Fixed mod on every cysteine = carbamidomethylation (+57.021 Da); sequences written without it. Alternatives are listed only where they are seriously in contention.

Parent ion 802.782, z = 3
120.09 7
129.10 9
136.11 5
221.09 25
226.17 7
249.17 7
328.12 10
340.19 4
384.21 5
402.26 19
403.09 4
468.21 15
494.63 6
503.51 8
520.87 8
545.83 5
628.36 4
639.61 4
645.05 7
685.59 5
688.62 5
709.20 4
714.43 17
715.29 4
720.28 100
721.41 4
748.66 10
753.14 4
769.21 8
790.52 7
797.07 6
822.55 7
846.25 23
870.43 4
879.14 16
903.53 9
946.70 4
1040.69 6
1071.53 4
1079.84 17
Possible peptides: {"TFPGANKPVLNNIHLQFLPSAK": "highly likely"}
Modifications: none
Elemental formula: C112H176N30O29
Monoisotopic mass: 2405.3219 Da
Share of listed intensity explained: 66%
Protein: Energy-dependent translational throttle protein EttA (ettA, A0A147J373)
Location: 15-36
Precursor neutral mass: 2405.324 Da
Order not fixed by the main ion series: P3-K7, P8-I13, Q16-F17, P19-K22
Labelled peaks: 120.09 = F immonium, 129.10 = y1-H2O, 221.09 = a2, 249.17 = b2, 328.12 = b3-H2O, 384.21 = y4-H2O, 402.26 = y4, 520.87 = y9^2, 714.43 = y20-H2O^3 or y20-NH3^3, 720.28 = y20^3, 769.21 = y21^3, 790.52 = y7, 846.25 = y15^2, 903.53 = y8, 946.70 = b17^2, 1040.69 = y9, 1079.84 = y20^2

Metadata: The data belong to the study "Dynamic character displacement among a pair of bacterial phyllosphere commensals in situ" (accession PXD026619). The study covers Rhizobium sp. Leaf68 and Sphingomonas sp. Leaf257. Proteolysis: trypsin. Spectra from Orbitrap Fusion, fragmentation method HCD. Fragment masses are of low resolution, good to about 0.5 m/z.